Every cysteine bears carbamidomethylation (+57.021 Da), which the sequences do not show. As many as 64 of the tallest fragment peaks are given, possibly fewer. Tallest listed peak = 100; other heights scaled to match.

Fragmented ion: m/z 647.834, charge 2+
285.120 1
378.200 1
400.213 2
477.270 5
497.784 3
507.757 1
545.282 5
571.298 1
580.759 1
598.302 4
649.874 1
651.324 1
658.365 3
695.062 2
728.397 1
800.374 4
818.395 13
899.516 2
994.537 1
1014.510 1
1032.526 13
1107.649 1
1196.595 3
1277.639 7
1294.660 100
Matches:
1. VYK[hydroxyisobutyryl]CLFNHK	90%
Mods: hydroxyisobutyrylation on K3
Elemental formula: C60H91N15O15S
Monoisotopic mass: 1293.6540 Da
Bond coverage: 5 of 8
Source protein: Golgi apparatus protein 1 (Glg1, Q61543)
Observed mass: 1293.653 Da
Order not fixed by the main ion series: F6-K9
Fragment annotation: 545.28 [y4], 658.37 [y5], 818.40 [y6], 1032.53 [y7], 598.30 [y8²⁺], 477.27 [b3], 1294.66 [parent]

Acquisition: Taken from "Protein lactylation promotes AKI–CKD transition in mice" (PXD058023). The sample is from Mus musculus. Recorded for this sample: material: kidney. Proteolysis: trypsin. Data acquired on timsTOF Pro. Charge deconvolution was applied to those fragments whose charge was readable.